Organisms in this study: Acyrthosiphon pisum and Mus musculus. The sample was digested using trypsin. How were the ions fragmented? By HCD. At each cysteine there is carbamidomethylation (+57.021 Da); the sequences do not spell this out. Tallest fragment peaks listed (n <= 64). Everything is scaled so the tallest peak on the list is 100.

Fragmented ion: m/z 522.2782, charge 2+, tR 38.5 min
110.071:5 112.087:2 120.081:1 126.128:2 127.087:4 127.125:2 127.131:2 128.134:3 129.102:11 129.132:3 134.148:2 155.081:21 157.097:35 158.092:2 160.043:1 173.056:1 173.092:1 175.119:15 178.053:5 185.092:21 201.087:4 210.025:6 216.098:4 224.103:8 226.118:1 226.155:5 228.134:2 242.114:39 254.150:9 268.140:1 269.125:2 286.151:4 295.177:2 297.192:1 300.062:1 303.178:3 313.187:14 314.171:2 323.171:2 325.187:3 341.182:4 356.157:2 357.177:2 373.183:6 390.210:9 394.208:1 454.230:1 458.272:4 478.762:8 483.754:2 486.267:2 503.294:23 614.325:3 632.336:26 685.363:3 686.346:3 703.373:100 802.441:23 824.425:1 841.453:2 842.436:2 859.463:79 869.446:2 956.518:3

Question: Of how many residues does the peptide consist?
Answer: The peptide is 10 residues long.

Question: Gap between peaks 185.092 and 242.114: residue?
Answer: The difference is 57.022, which corresponds to glycine (G), residue mass 57.021.

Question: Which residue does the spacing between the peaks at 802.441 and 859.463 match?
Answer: The match is glycine (G): gap 57.022, residue mass 57.021.

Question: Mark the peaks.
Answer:
175.119: y1
303.178: y2
390.210: y3
503.294: y4
632.336: y5
703.373: y6
802.441: y7
859.463: y8
956.518: y9
478.762: y9^2+
185.092: b2
242.114: b3
341.182: b4
158.092: y1-NH3
286.151: y2-NH3
373.183: y3-NH3
486.267: y4-NH3
614.325: y5-H2O
685.363: y6-H2O
686.346: y6-NH3
841.453: y8-H2O
842.436: y8-NH3
224.103: b3-H2O
323.171: b4-H2O
394.208: b5-H2O
157.097: a2
313.187: a4
127.087: PG-CO internal
155.081: PG internal
173.092: AE-CO internal
201.087: AE internal
216.098: SQ internal
228.134: GVA internal
254.150: PGV internal
314.171: AEL internal
325.187: PGVA internal
357.177: GVAE internal
454.230: PGVAE internal
112.087: imm(R-NH3)

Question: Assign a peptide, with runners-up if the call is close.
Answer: SPGVAELSQR (secure, 99%)

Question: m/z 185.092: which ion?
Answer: m/z 185.092, ion b2, the first 2 residues (SP), charge 1+.

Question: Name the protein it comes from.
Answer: Solute carrier family 22 member 1 (Slc22a1, O08966, Mus musculus), residues 52 to 61; it is shared, with other genes numbering 1.